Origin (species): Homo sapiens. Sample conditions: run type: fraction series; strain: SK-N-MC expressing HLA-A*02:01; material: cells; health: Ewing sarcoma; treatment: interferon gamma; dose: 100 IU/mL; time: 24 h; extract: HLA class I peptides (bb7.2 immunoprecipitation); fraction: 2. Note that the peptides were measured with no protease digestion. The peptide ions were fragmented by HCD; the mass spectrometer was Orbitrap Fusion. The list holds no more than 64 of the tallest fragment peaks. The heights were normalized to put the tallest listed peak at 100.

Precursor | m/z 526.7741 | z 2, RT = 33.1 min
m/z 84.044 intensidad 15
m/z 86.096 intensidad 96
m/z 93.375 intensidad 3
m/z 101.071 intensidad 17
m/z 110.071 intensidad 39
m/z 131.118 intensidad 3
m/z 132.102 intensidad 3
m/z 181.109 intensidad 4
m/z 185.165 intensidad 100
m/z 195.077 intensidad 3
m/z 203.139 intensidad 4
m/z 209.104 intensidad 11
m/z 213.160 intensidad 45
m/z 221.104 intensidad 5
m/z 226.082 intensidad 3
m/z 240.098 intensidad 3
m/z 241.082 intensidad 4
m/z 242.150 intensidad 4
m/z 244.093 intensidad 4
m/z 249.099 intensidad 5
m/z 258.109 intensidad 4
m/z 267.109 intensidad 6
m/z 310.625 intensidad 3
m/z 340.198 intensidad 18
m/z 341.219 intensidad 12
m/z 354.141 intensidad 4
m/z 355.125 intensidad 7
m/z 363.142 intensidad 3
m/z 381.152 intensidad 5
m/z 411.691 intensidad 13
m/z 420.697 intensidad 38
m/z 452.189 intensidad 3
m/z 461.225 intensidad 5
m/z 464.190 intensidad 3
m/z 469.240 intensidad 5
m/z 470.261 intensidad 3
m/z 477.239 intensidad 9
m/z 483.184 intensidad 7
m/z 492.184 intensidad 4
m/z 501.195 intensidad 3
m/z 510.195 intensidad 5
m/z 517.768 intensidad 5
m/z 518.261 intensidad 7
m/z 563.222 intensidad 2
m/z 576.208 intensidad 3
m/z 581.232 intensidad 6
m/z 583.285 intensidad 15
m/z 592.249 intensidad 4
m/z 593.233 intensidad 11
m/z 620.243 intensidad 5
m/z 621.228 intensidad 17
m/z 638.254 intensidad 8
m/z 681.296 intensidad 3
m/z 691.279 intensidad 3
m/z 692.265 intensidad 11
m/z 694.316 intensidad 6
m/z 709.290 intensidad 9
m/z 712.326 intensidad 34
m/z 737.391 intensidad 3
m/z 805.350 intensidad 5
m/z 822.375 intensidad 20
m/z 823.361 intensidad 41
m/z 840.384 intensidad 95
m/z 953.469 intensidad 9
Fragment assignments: {"immonium E-18": 84.044, "immonium L/I": 86.096, "immonium Q": 101.071, "immonium H": 110.071, "y1": 132.102, "internal HA-28": 181.109, "a2": 185.165, "y2": 203.139, "internal HA": 209.104, "b2": 213.160, "internal EN-18": 226.082, "internal QE-18": 240.098, "internal IQ": 242.150, "internal EN": 244.093, "internal EH-18": 249.099, "internal QE": 258.109, "internal EH": 267.109, "y3": 340.198, "b3": 341.219, "internal NEH-18": 363.142, "internal NEH": 381.152, "y7-18(2+)": 411.691, "y7(2+)": 420.697, "internal NEHA": 452.189, "b8(2+)": 461.225, "y4": 469.240, "b4": 470.261, "y8(2+)": 477.239, "internal QENE": 501.195, "internal ENEH": 510.195, "p-18(2+)": 517.768, "p-17(2+)": 518.261, "y5": 583.285, "y6-18": 694.316, "y6": 712.326, "y7-18": 822.375, "y7-17": 823.361, "y7": 840.384, "y8": 953.469}
What it could be:
* VIQENEHAL 99%
Precursor mass error: +3.6 ppm
Protein's organism: Homo sapiens
Precursor neutral mass: 1051.534 Da
Order taken from the database: none